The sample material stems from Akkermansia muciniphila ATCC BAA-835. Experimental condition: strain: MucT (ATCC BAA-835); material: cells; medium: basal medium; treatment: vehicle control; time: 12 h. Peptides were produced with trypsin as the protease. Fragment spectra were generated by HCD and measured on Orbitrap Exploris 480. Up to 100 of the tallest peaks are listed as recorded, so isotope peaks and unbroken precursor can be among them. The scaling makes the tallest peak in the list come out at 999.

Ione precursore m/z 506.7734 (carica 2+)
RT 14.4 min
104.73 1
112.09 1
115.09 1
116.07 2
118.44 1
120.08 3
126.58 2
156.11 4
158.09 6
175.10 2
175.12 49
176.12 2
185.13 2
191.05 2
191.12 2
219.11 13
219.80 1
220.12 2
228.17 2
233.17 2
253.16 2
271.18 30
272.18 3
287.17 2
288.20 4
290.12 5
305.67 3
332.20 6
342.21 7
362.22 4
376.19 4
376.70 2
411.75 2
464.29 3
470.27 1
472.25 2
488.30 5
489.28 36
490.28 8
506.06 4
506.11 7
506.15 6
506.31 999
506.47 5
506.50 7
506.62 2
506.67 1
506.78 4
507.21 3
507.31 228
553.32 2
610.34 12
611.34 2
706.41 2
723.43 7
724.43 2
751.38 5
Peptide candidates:
* SCVLGHIQR (prob. 98%)
Modifications: none | Elemental formula: C42H73N15O12S | Mass error: +3.8 ppm | Intensity explained: 6% | Bond coverage: 5 of 8 | From protein: ATP-dependent 6-phosphofructokinase (pfkA, B2UL30) | Location: 278-286 | Observed mass: 1011.532 Da
Peak labels: R-NH3 immonium (112.09); y1-NH3 (158.09); y1 (175.12); y1 M+1 (176.12); b2 (191.05); b3 (290.12); y5^2 (305.67); y6^2 (362.22); y7^2 (411.75); y4 (553.32); y5 (610.34); y5 M+1 (611.34); y6 (723.43); y6 M+1 (724.43)